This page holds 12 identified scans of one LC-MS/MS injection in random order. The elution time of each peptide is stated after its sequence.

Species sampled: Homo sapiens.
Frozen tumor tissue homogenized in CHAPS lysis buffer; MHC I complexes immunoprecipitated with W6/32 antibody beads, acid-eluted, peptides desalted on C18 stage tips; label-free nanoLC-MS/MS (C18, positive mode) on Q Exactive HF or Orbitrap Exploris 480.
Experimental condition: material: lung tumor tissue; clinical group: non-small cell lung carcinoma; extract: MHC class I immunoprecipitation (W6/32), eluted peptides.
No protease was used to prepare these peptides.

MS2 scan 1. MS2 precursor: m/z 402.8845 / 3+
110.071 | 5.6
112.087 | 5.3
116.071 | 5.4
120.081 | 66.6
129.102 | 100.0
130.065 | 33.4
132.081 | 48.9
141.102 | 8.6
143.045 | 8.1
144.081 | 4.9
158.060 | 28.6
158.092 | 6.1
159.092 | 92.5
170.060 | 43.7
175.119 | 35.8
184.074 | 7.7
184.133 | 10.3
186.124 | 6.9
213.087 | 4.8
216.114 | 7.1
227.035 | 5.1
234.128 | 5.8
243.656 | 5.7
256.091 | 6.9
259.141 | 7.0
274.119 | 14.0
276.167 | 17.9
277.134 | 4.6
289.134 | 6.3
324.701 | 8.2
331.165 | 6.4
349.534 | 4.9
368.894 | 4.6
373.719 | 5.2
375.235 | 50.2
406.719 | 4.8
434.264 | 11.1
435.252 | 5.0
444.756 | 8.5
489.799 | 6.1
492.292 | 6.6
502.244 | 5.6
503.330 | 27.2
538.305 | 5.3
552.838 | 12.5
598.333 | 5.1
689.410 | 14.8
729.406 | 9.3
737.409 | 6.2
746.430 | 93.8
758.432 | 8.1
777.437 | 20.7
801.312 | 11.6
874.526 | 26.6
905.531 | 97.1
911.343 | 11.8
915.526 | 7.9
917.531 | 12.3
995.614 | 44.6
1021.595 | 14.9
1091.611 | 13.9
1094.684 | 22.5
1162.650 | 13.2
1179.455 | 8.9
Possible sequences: {"DWKERFLGR": "almost certain, 99%"}
Peak labels: 175.119 = y1, 492.292 = y4, 324.701 = y5++, 777.437 = y6, 905.531 = y7, 1091.611 = y8, 158.092 = y1-NH3, 444.756 = y7-NH3++, 274.119 = a2, 112.087 = imm R-NH3, 120.081 = imm F, 159.092 = imm W
Likely also present: WFKGWKVTR/3 at m/z 403.23, with 276.167 = y2, 375.235 = y3, 503.330 = y4, 689.410 = y5, 746.430 = y6, 874.526 = y7, 1021.595 = y8
Elution time: 47.7 minutes

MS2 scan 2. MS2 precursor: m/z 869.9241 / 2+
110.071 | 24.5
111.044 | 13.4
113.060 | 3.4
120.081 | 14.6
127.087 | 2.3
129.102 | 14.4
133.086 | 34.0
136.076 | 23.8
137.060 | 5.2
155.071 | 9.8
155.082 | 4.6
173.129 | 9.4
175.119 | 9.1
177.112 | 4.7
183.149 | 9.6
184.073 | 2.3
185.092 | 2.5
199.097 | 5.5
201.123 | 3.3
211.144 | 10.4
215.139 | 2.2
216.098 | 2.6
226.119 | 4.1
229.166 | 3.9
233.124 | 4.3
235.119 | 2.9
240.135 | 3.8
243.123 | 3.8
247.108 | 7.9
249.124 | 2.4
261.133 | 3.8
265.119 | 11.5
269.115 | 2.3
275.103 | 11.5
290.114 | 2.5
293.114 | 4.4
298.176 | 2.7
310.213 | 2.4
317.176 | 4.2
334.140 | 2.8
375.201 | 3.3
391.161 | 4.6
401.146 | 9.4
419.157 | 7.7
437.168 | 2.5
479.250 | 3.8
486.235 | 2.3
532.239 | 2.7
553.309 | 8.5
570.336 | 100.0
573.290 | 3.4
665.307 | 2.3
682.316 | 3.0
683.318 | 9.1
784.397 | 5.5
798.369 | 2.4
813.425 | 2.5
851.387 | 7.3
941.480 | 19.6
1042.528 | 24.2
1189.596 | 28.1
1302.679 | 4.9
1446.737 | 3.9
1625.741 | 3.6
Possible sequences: {"EYGSIFTGAQDPGLQR": "almost certain, 99%"}
Peak labels: 175.119 = y1, 570.336 = y5, 813.425 = y7, 941.480 = y9, 1042.528 = y10, 1189.596 = y11, 1302.679 = y12, 1446.737 = y14, 293.114 = b2, 437.168 = b4, 798.369 = b7, 553.309 = y5-NH3, 275.103 = b2-H2O, 419.157 = b4-H2O, 532.239 = b5-H2O, 265.119 = a2, 127.087 = internal PG-CO, 155.082 = internal PG, 173.129 = internal SI-CO, 201.123 = internal SI, 249.124 = internal FT, 120.081 = imm F, 136.076 = imm Y
Elution time: 53.6 minutes

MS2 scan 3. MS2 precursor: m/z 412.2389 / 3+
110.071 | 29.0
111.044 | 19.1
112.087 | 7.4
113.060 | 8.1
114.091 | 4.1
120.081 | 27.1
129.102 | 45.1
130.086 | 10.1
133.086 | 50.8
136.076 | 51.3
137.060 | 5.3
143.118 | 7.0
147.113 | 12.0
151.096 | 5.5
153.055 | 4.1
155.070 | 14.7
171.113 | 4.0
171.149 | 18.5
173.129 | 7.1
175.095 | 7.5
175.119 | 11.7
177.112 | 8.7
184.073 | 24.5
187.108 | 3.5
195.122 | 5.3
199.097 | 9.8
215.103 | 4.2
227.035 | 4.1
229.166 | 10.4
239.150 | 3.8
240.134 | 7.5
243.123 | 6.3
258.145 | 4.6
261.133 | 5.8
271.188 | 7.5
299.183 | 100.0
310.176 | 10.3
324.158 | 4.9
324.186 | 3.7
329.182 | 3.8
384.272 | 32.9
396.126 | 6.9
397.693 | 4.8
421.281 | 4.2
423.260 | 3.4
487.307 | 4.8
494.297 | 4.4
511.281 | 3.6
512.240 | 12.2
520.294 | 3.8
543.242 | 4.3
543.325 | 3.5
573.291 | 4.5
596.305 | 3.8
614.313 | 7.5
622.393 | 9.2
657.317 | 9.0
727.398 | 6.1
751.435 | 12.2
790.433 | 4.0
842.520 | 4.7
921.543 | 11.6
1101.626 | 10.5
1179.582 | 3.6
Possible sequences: {"VVDGLEKAIYK": "almost certain, 99%"}
Peak labels: 147.113 = y1, 310.176 = y2, 423.260 = y3, 494.297 = y4, 622.393 = y5, 751.435 = y6, 921.543 = y8, 129.102 = y1-H2O, 130.086 = y1-NH3, 171.149 = a2, 136.076 = imm Y
Elution time: 42.1 minutes

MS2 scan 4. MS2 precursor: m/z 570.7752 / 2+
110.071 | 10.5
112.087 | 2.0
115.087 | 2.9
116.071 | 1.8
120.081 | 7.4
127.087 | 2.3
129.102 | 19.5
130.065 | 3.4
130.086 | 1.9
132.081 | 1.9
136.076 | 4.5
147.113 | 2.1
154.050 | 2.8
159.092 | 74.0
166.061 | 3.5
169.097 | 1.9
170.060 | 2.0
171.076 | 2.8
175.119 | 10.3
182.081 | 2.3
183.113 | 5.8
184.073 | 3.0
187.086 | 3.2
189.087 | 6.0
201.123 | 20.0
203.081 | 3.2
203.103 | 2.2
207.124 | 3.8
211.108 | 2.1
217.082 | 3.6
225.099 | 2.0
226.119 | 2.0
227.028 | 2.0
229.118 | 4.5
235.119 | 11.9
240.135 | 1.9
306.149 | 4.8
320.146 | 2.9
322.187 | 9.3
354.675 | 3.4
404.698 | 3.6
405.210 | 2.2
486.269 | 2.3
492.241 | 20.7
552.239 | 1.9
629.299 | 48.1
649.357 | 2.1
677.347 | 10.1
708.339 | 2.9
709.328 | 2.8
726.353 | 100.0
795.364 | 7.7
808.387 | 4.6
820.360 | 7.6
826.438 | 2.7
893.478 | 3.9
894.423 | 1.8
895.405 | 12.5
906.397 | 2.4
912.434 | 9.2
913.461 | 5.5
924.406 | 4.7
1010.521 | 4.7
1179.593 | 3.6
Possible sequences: {"EVWPHSTER": "almost certain, 99%"}
Peak labels: 175.119 = y1, 405.210 = y3, 492.241 = y4, 629.299 = y5, 726.353 = y6, 912.434 = y7, 229.118 = b2, 306.149 = y5-H2O++, 708.339 = y6-H2O, 709.328 = y6-NH3, 354.675 = y6-H2O++, 894.423 = y7-H2O, 895.405 = y7-NH3, 211.108 = b2-H2O, 201.123 = a2, 171.076 = internal ST-H2O, 189.087 = internal ST, 207.124 = internal PH-CO, 225.099 = internal HS, 235.119 = internal PH, 552.239 = internal PHSTE, 110.071 = imm H, 112.087 = imm R-NH3, 159.092 = imm W
Elution time: 26.9 minutes

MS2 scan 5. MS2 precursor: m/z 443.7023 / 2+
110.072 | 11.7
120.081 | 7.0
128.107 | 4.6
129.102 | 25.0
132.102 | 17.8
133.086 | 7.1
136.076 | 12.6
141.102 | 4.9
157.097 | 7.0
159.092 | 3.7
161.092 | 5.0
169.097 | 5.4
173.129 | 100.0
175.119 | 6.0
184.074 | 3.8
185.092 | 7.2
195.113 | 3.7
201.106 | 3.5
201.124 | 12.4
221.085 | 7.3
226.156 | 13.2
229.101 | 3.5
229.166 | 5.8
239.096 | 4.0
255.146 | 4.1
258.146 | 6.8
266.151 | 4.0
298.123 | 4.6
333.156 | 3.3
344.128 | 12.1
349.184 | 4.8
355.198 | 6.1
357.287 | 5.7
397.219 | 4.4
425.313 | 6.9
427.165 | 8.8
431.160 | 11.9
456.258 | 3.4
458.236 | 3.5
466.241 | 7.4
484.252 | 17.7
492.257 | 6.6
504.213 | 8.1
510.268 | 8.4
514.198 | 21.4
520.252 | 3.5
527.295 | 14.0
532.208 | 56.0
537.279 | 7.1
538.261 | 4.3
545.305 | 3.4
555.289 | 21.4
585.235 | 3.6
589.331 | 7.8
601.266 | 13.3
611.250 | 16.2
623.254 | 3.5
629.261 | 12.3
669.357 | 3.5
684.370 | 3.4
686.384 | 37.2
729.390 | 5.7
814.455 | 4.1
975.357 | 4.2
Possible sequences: {"SPMDTPPAA": "almost certain, 99%"}
Peak labels: 161.092 = y2, 258.146 = y3, 355.198 = y4, 185.092 = b2, 431.160 = b4, 532.208 = b5, 629.261 = b6, 298.123 = b3-H2O, 514.198 = b5-H2O, 611.250 = b6-H2O, 157.097 = a2, 504.213 = a5, 601.266 = a6, 266.151 = internal PPA, 344.128 = internal PMD
Elution time: 27.3 minutes

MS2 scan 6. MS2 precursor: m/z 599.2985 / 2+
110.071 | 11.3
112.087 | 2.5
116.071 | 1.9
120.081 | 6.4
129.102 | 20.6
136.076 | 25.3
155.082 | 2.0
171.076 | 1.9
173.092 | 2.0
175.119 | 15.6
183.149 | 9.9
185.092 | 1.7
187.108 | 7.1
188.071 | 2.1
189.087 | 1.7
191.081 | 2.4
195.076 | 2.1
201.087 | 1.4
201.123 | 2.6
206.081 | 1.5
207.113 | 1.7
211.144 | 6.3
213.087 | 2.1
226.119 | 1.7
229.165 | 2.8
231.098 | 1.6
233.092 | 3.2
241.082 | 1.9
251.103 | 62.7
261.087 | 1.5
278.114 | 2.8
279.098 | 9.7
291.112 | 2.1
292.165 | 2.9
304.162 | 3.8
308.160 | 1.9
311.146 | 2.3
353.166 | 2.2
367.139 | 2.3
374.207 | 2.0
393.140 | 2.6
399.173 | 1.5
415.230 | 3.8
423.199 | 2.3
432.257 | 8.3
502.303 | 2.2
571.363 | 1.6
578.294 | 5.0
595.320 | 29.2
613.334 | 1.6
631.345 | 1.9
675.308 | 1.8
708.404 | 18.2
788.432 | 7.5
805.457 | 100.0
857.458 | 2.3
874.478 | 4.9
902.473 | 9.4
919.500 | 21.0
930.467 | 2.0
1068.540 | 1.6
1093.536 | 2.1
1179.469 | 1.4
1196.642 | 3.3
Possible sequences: {"DYNPLYKER": "almost certain, 99%"}
Peak labels: 175.119 = y1, 304.162 = y2, 432.257 = y3, 595.320 = y4, 708.404 = y5, 805.457 = y6, 919.500 = y7, 279.098 = b2, 393.140 = b3, 415.230 = y3-NH3, 578.294 = y4-NH3, 788.432 = y6-NH3, 902.473 = y7-NH3, 261.087 = b2-H2O, 251.103 = a2, 183.149 = internal PL-CO, 211.144 = internal PL, 278.114 = internal YN, 292.165 = internal YK, 374.207 = internal PLY, 502.303 = internal PLYK, 631.345 = internal PLYKE, 112.087 = imm R-NH3, 136.076 = imm Y
Elution time: 32.7 minutes

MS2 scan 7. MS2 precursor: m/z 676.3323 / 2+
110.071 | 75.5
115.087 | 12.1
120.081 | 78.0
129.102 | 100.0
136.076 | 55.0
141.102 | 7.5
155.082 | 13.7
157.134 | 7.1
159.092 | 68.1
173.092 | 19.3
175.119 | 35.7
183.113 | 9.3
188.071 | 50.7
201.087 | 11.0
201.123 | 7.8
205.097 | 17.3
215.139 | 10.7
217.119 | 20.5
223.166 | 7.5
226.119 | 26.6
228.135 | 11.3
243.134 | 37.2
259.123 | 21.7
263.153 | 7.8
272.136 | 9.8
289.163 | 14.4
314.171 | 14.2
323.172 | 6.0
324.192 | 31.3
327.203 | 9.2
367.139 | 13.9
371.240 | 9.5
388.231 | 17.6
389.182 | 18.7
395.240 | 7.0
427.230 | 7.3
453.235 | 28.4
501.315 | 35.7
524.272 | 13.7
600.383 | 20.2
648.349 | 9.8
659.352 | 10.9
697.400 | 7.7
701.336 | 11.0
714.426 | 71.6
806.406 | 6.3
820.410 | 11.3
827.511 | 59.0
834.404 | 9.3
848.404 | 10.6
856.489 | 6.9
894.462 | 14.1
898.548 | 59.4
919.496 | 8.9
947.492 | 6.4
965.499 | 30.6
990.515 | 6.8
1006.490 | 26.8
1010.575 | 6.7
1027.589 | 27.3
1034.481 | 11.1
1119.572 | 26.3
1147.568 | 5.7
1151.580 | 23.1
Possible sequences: {"AEWASRFWLW": "almost certain, 99%"}
Peak labels: 205.097 = y1, 894.462 = y6, 965.499 = y7, 1151.580 = y8, 201.087 = b2, 701.336 = b6, 848.404 = b7, 1034.481 = b8, 1147.568 = b9, 947.492 = y7-H2O, 173.092 = a2, 820.410 = a7, 1006.490 = a8, 1119.572 = a9, 120.081 = imm F, 159.092 = imm W
Elution time: 95.1 minutes

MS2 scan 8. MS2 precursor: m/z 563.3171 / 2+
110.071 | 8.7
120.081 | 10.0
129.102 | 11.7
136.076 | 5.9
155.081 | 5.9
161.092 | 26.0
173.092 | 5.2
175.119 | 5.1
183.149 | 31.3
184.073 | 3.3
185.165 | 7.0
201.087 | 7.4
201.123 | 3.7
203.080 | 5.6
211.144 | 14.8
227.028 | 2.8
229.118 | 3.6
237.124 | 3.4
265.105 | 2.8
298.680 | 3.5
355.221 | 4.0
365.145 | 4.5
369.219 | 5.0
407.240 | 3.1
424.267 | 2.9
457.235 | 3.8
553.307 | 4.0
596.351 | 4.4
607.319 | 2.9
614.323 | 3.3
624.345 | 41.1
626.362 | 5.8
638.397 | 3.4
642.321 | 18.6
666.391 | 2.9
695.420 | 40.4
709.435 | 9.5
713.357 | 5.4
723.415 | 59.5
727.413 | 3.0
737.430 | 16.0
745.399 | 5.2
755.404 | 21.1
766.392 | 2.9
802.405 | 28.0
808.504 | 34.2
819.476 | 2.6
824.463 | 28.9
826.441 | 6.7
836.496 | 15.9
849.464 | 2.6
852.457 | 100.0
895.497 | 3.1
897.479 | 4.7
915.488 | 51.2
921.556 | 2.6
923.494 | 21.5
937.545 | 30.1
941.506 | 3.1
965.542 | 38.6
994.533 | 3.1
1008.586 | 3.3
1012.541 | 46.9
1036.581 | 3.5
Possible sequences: {"LPLGREAVEAA": "almost certain, 99%"}
Peak labels: 161.092 = y2, 802.405 = y8, 915.488 = y9, 1012.541 = y10, 211.144 = b2, 666.391 = b6, 737.430 = b7, 369.219 = b7++, 836.496 = b8, 965.542 = b9, 1036.581 = b10, 897.479 = y9-H2O, 994.533 = y10-H2O, 819.476 = b8-NH3, 183.149 = a2, 638.397 = a6, 709.435 = a7, 808.504 = a8, 937.545 = a9, 1008.586 = a10, 424.267 = internal PLGR, 553.307 = internal PLGRE, 624.345 = internal PLGREA
Elution time: 39.3 minutes

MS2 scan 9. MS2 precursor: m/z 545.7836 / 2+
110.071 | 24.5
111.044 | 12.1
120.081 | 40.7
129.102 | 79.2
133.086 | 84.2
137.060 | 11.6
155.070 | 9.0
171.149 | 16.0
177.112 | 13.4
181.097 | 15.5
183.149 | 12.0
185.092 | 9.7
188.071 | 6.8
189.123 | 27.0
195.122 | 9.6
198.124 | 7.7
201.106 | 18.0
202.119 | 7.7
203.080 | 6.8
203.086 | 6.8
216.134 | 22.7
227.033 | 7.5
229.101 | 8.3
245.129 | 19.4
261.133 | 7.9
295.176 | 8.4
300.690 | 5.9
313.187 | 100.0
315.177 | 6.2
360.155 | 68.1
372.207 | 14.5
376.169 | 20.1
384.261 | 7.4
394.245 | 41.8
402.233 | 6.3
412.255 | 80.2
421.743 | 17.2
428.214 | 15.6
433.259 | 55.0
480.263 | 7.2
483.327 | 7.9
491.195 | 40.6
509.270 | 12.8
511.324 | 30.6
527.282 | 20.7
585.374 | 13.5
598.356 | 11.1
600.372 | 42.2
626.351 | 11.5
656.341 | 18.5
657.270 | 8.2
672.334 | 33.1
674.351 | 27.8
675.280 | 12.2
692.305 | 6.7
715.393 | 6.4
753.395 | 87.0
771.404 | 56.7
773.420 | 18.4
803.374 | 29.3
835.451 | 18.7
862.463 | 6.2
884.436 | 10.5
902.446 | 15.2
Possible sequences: {"MPFDPSKVVA": "almost certain, 99%"}
Peak labels: 189.123 = y2, 600.372 = y6, 300.690 = y6++, 715.393 = y7, 862.463 = y8, 480.263 = y9++, 229.101 = b2, 376.169 = b3, 491.195 = b4, 675.280 = b6, 803.374 = b7, 902.446 = b8, 657.270 = b6-H2O, 884.436 = b8-H2O, 201.106 = a2, 295.176 = internal PSK-H2O, 313.187 = internal PSK, 360.155 = internal PFD, 412.255 = internal PSKV, 428.214 = internal DPSK, 511.324 = internal PSKVV, 672.334 = internal PFDPSK, 120.081 = imm F
Elution time: 52.9 minutes

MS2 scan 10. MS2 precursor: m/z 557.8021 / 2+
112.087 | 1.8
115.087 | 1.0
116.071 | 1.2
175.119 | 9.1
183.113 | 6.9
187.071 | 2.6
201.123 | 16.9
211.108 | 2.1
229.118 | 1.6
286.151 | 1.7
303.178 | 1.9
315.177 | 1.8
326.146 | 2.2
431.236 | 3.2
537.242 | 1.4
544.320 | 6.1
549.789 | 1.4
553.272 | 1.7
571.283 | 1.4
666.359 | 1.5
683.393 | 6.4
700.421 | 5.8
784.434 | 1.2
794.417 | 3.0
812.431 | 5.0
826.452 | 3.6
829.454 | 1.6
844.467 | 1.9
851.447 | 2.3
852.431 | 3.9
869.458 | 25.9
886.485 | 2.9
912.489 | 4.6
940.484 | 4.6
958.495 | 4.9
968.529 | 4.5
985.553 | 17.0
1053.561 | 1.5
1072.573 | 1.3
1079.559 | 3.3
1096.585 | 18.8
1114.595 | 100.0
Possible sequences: {"EVGERLQQR": "almost certain, 99%"}
Peak labels: 175.119 = y1, 303.178 = y2, 431.236 = y3, 544.320 = y4, 700.421 = y5, 886.485 = y7, 985.553 = y8, 229.118 = b2, 571.283 = b5, 812.431 = b7, 940.484 = b8, 286.151 = y2-NH3, 683.393 = y5-NH3, 869.458 = y7-NH3, 968.529 = y8-NH3, 211.108 = b2-H2O, 553.272 = b5-H2O, 666.359 = b6-H2O, 794.417 = b7-H2O, 201.123 = a2, 784.434 = a7, 912.489 = a8, 1114.595 = precursor, 187.071 = internal GE, 112.087 = imm R-NH3
Elution time: 17.1 minutes

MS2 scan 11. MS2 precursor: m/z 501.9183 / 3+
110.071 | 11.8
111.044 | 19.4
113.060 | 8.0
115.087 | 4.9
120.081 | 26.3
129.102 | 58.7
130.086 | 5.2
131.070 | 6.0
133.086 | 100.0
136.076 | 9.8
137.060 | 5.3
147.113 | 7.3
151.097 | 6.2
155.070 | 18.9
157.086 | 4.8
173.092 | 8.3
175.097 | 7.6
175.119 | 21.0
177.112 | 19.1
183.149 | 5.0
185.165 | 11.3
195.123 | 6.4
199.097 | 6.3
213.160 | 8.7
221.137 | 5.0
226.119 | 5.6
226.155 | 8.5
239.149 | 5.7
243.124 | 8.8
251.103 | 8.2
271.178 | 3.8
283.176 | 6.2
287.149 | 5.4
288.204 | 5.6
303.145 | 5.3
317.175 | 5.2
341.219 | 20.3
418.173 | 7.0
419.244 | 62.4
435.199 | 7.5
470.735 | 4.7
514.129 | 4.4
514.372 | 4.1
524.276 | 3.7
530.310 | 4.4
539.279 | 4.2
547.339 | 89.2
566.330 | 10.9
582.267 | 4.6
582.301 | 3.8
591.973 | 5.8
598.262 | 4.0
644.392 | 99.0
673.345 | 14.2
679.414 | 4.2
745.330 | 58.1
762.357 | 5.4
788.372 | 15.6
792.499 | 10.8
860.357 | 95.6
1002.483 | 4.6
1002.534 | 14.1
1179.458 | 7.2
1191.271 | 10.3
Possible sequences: {"DYRYFDPKMLR": "almost certain, 99%"}
Peak labels: 175.119 = y1, 288.204 = y2, 419.244 = y3, 547.339 = y4, 644.392 = y5, 435.199 = b3, 598.262 = b4, 745.330 = b5, 860.357 = b6, 271.178 = y2-NH3, 530.310 = y4-NH3, 418.173 = b3-NH3, 251.103 = a2, 226.155 = internal PK, 582.267 = internal RYFD, 120.081 = imm F, 136.076 = imm Y
Elution time: 51.4 minutes

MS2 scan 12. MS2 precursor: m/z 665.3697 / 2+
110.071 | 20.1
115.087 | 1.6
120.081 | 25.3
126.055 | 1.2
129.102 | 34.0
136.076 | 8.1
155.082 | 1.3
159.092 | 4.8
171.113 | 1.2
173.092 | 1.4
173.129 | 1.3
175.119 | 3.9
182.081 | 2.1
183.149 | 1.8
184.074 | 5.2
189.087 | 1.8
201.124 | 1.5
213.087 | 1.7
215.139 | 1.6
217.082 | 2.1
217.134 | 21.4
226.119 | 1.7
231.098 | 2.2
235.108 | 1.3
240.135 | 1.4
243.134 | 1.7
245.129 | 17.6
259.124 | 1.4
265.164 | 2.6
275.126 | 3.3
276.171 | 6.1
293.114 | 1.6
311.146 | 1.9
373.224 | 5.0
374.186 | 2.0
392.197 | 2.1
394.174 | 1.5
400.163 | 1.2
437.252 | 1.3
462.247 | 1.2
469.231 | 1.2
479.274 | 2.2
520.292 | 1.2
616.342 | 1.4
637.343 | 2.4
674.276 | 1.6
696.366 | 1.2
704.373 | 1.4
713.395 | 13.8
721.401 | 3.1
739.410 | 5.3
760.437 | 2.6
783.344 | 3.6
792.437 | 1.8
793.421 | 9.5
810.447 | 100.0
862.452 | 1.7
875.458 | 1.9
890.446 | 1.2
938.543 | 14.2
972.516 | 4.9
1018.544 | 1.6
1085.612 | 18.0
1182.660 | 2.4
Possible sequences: {"FPFKPPQRIEA": "almost certain, 99%"}
Peak labels: 616.342 = y5, 713.395 = y6, 810.447 = y7, 938.543 = y8, 1085.612 = y9, 1182.660 = y10, 245.129 = b2, 392.197 = b3, 520.292 = b4, 696.366 = y6-NH3, 792.437 = y7-H2O, 793.421 = y7-NH3, 374.186 = b3-H2O, 217.134 = a2, 215.139 = internal IE-CO, 226.119 = internal PQ, 243.134 = internal IE, 276.171 = internal FK, 373.224 = internal PFK, 479.274 = internal PPQR, 721.401 = internal PPQRIE, 120.081 = imm F
Elution time: 49.1 minutes